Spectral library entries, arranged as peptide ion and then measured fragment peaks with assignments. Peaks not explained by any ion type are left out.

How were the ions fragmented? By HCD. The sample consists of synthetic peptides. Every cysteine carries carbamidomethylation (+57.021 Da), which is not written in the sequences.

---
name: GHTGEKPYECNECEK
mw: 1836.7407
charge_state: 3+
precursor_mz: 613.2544
m_z: [129.102,147.113,167.093,195.088,296.135,594.247,594.582,607.251,678.783,679.278,771.814,813.333,822.338,839.301,968.345,1228.463]
height: [2,1,2,16,4,2,3,100,1,2,10,2,32,2,1,2]
assignment: ["y1-H2O","y1","a2","b2","b3","y14+++","y14+++ isotope","precursor-H2O+++","y10++","y5","y12++","y13-H2O++","y13++","y6","y7","y9"]
Reliability: 0.99